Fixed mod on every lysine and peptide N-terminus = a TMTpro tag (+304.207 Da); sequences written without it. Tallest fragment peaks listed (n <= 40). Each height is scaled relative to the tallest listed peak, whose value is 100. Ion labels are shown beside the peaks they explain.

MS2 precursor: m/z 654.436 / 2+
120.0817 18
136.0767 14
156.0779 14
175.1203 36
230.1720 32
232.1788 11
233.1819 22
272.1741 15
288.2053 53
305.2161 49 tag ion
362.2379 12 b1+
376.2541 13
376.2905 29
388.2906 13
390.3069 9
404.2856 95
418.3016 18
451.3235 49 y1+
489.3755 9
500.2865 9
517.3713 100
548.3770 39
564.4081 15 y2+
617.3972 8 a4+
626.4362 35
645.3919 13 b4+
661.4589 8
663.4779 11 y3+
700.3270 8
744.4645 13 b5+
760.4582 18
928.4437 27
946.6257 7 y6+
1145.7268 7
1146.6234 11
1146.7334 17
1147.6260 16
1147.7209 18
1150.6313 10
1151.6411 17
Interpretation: GPSVVLK
Reliability: 90%
Theoretical neutral mass: 1306.8470 Da; Bond coverage: 4 of 6; Organism: Mus musculus; Residues whose order the peaks leave open: P2-V4

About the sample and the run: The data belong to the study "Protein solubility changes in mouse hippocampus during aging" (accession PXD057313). This one is from Mus musculus. Recorded for this sample: run type: fraction series; material: hippocampus; fraction: 7. The protein sample was treated with trypsin for digestion. Which instrument and fragmentation? Orbitrap Exploris 480 and HCD.